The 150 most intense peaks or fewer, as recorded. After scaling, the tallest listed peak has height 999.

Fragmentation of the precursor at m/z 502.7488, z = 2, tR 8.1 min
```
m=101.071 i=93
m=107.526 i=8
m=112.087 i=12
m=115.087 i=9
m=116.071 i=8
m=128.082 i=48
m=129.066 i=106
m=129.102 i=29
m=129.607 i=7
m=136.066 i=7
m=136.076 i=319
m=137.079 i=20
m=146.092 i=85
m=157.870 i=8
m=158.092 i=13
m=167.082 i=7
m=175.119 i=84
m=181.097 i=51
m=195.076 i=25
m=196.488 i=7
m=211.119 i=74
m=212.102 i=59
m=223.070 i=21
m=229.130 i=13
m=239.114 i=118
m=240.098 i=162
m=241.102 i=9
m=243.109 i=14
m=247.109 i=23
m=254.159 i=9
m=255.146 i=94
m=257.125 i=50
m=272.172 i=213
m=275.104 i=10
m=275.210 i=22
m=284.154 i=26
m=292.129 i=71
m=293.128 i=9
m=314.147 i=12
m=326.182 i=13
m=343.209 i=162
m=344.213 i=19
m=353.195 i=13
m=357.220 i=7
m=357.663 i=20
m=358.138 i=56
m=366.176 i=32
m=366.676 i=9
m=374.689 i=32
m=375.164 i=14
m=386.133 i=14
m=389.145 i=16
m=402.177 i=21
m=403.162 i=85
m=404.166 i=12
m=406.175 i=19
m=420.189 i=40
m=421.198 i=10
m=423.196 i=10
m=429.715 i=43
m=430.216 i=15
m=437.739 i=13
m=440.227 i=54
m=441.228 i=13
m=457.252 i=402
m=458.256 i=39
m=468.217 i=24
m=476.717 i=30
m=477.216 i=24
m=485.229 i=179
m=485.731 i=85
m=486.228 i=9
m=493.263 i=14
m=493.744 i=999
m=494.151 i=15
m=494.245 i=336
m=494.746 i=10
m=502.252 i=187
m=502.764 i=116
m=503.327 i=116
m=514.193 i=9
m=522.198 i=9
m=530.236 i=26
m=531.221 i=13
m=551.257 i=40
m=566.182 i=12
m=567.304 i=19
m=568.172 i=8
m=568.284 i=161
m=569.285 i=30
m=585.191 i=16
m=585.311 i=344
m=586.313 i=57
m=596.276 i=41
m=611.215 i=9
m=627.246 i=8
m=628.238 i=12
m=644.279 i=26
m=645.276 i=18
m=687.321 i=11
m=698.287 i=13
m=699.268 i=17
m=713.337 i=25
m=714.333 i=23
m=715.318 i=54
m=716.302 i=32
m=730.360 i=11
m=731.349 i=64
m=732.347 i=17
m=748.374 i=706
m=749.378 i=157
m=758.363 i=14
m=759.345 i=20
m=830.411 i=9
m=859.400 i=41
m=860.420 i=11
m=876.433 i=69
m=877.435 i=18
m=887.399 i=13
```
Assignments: 175.119 is y1 +R, 272.172 is y2 +P, 343.209 is y3 +A, 457.252 is y4 +N, 229.130 is y4^2, 585.311 is y5 +Q, 748.374 is y6 +Y, 374.689 is y6^2, 876.433 is y7 +Q, 257.125 is b2 +QQ, 420.189 is b3 +Y, 158.092 is y1-NH3, 254.159 is y2-H2O, 255.146 is y2-NH3, 326.182 is y3-NH3, 440.227 is y4-NH3, 568.284 is y5-NH3, 731.349 is y6-NH3, 366.176 is y6-NH3^2, 859.400 is y7-NH3, 239.114 is b2-H2O, 240.098 is b2-NH3, 402.177 is b3-H2O, 403.162 is b3-NH3, 530.236 is b4-H2O, 531.221 is b4-NH3, 644.279 is b5-H2O, 715.318 is b6-H2O, 716.302 is b6-NH3, 101.071 is a1, 493.744 is precursor-H2O^2, 243.109 is int(QN), 292.129 is int(QY), 314.147 is int(QNA), 406.175 is int(YQN), 112.087 is immonium R-NH3, 136.076 is immonium Y, 137.079 is immonium Y+i, 241.102 is b2-NH3+i, 344.213 is y3+i, 366.676 is y6-NH3^2+i, 404.166 is b3-NH3+i, 441.228 is y4-NH3+i, 458.256 is y4+i, 494.245 is precursor-H2O^2+i, 494.746 is precursor-H2O^2+2i, 569.285 is y5-NH3+i, 586.313 is y5+i, 732.347 is y6-NH3+i, 749.378 is y6+i, 877.435 is y7+i
Matches: {"QQYQNAPR": 0.99}
Mods: none; Molecular formula: C42H65N15O14; Calculated monoisotopic mass: 1003.4835 Da; Bonds covered: 7 of 7; Source protein: Single-stranded DNA-binding protein (Amuc_1863, B2UN66); Location: 122-129; Neutral mass: 1003.483 Da

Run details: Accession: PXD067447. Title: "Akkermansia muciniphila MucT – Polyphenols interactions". The sample originates from Akkermansia muciniphila ATCC BAA-835. Digestion protease: trypsin. The instrument was Orbitrap Exploris 480, and the fragmentation method was HCD.